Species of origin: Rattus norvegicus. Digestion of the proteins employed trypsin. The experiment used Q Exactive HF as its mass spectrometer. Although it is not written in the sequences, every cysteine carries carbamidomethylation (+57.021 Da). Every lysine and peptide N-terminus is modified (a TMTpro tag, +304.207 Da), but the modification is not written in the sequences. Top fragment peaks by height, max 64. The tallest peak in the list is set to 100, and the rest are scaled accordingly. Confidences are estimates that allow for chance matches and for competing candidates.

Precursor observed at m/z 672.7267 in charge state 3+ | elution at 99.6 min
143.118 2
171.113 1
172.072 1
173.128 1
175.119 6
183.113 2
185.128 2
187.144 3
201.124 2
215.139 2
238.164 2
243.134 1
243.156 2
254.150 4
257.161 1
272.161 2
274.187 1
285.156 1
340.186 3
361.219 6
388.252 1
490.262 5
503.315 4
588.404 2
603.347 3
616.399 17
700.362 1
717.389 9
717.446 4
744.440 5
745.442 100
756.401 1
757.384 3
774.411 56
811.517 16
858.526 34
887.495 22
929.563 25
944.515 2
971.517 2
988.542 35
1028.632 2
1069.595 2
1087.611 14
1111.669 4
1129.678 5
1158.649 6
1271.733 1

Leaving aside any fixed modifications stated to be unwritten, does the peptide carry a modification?
The answer is no.

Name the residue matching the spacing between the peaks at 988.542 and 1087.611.
That is a gap of 99.069, so it matches valine (V) (residue mass 99.068).

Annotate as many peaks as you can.
mz,ion
175.119,y1 +R
274.187,y2 +V
361.219,y3 +S
490.262,y4 +E
603.347,y5 +L
717.389,y6 +N
774.411,y7 +G
887.495,y8 +L
988.542,y9 +T
1087.611,y10 +V
1158.649,y11 +A
1271.733,y12 +L
503.315,b2 +TP
616.399,b3 +L
745.442,b4 +E
858.526,b5 +L
929.563,b6 +A
1028.632,b7 +V
1129.678,b8 +T
257.161,y2-NH3
700.362,y6-NH3
756.401,y7-H2O
757.384,y7-NH3
971.517,y9-NH3
1069.595,y10-H2O
1111.669,b8-H2O
588.404,a3
717.446,a4
143.118,internal AV-CO
171.113,internal AV
172.072,internal GN
173.128,internal VT-CO
183.113,internal VT-H2O
185.128,internal LA
187.144,internal TL-CO
201.124,internal VT
215.139,internal TL
243.134,internal LE
254.150,internal AVT-H2O
272.161,internal AVT
285.156,internal LGN
340.186,internal PLE

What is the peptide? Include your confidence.
TPLELAVTLGNLESVR (99%)

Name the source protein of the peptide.
Ankyrin repeat domain 13 family, member D (Predicted) (Ankrd13d, A6HYX0), residues 42 to 57.

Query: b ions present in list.
b2, b3, b4, b5, b6, b7 and b8.

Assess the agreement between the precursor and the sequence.
The theoretical m/z is 672.7269, which gives an error of -0.2 ppm.

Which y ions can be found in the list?
y1, y2, y3, y4, y5, y6, y7, y8, y9, y10, y11 and y12.